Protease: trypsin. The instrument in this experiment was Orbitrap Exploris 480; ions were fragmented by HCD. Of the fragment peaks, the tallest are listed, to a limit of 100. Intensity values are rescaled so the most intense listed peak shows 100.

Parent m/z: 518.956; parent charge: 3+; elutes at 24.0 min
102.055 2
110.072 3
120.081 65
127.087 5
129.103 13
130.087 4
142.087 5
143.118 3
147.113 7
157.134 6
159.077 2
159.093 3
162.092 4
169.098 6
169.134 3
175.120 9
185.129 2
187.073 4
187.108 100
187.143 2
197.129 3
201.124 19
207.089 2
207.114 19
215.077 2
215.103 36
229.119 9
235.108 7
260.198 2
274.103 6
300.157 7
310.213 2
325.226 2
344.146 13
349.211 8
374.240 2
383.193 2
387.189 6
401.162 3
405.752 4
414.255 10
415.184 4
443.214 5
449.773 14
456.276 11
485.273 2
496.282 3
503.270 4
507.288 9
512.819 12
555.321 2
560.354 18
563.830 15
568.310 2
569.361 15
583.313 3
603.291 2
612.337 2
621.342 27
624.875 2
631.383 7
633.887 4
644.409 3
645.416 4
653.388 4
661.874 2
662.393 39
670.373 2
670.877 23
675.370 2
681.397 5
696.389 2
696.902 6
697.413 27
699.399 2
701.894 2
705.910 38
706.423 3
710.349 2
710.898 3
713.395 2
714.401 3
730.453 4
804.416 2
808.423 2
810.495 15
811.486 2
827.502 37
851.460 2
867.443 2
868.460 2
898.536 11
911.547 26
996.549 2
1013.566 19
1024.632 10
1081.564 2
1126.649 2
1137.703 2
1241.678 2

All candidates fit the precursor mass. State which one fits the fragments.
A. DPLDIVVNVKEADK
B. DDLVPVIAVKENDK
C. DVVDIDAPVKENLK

Select C (DVVDIDAPVKENLK). b and y ions matched to peaks: 1 for A, 3 for B and 17 for C.

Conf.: 99%
Ions assigned:
a2	187.11
y7	827.50
b2	215.10
y11++	621.34
y12++	670.88
y9	1013.57
y10++	563.83
y8++	449.77
internal DID	344.15
y1-H2O	129.10
y8	898.54
y7++	414.26
y9++	507.29
y5	631.38
internal IDA	300.16
y1	147.11
internal PVKENL	681.40
internal VDID	443.21
internal DIDA	415.18
y6	730.45
y1-NH3	130.09
y10	1126.65
y9-NH3	996.55
E immonium	102.06
y11-H2O++	612.34
y4-H2O	485.27
y3	374.24
y11	1241.68
internal DAPV	383.19
y10-NH3++	555.32
y12-H2O++	661.87
internal PVK	325.23
internal PVKEN	568.31
y2	260.20